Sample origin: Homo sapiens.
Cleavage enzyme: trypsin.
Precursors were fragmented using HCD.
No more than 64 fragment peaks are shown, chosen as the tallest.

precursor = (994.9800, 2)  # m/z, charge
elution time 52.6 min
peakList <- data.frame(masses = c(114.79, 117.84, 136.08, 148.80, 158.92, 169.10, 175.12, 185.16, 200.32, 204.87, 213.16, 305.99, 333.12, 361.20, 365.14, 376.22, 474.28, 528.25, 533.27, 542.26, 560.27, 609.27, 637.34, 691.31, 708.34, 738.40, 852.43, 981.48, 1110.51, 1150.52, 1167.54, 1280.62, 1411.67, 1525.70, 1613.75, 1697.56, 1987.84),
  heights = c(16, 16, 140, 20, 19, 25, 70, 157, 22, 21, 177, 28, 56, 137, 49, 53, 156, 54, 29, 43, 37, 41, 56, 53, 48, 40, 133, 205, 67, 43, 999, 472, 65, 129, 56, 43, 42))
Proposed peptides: {"VLYSNMLGEENTYLWR at M+1": "strong"}
Calculated monoisotopic mass: 1986.9509 Da; Share of listed intensity explained: 86%; Order not fixed by the main ion series: V1-L2
Matched peaks:
136.08	Y immonium
175.12	y(1)
185.16	a(2)
213.16	b(2)
333.12	int(SNM)
361.20	y(2)
365.14	int(YSN)
376.22	b(3)
474.28	y(3)
560.27	b(5)-NH3
637.34	y(4)
691.31	b(6)-NH3
708.34	b(6)
738.40	y(5)
852.43	y(6)
981.48	y(7)
1110.51	y(8)
1167.54	y(9)
1280.62	y(10)
1411.67	y(11)
1525.70	y(12)